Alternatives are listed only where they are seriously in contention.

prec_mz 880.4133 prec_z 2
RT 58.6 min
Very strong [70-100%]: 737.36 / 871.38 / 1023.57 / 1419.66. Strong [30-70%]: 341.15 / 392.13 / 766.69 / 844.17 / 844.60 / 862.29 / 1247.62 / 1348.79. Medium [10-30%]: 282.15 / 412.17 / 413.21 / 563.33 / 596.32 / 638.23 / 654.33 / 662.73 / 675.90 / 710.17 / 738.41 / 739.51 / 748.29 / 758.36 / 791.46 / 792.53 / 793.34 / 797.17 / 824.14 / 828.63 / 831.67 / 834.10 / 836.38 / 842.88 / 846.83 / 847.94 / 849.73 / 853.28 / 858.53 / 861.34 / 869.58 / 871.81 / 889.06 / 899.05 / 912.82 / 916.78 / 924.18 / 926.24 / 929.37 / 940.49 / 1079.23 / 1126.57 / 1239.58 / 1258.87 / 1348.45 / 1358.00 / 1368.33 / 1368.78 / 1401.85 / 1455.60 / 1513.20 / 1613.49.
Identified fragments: 392.13: y4; 1023.57: y11; 1247.62: y13; 1348.79: y14; 1419.66: y15; 766.69: y16++; 341.15: b3; 412.17: b4; 737.36: b7; 1126.57: b12; 1239.58: b13; 1368.78: b14; 1455.60: b15; 871.38: parent-H2O++; 738.41: b7 iso1
Leading candidate: NLIATSDSGSSAIESGTK with a sodium ion in place of a proton (+21.982 Da); the site is not settled
How sure: 90%
From protein: Uncharacterized protein (AB1Y20_017967, A0AB34JM48)
Position in protein: 187-204
Taxon: Prymnesium parvum

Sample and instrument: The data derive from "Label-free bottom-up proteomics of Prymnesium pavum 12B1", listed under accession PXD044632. Sample from Prymnesium parvum. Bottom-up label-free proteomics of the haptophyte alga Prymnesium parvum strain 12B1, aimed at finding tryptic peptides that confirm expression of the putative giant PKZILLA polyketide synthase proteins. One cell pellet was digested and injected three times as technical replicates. The sample: strain: 12B1; material: lyophilized cell pellet; extract: tryptic peptides (urea/SDS lysate). The peptides result from digestion with trypsin. Spectra from Orbitrap Fusion, fragmentation method CID. Expect fragment mass errors of up to 0.5 m/z.